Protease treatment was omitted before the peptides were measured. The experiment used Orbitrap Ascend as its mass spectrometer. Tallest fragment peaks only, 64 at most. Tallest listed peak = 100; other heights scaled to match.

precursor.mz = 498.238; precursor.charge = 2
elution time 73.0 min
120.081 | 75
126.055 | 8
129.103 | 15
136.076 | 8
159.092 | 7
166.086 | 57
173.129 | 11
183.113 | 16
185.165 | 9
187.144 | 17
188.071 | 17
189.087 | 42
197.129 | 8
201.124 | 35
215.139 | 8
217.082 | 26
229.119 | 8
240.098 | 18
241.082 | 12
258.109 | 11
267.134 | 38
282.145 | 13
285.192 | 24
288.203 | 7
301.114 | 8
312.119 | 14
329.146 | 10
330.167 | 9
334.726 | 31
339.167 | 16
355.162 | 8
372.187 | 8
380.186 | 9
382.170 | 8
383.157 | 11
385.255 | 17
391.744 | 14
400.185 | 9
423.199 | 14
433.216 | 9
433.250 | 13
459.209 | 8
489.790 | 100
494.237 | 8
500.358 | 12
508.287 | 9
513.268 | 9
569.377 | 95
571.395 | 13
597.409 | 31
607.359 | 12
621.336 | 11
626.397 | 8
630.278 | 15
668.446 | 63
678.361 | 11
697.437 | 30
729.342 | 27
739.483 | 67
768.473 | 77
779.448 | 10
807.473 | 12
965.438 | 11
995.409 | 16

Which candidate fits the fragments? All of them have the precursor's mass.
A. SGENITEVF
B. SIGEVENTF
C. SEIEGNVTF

Option C, SEIEGNVTF. The number of matched b and y ions is 1 for A, 4 for B and 7 for C.

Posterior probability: 0.99
Peaks accounted for: 166.086 is y_1; 267.134 is y_2; 217.082 is b_2; 330.167 is b_3; 459.209 is b_4; 630.278 is b_6; 729.342 is b_7; 189.087 is a_2; 301.114 is int EGN; 372.187 is int GNVT; 120.081 is Imm-F
Further peaks fit a co-eluting peptide: QEAAVIPRL, charge 2, m/z 498.80; its peaks: 258.109 is b_2; 288.203 is y_2; 329.146 is b_3; 385.255 is y_3; 400.185 is b_4; 597.409 is y_5; 668.446 is y_6; 739.483 is y_7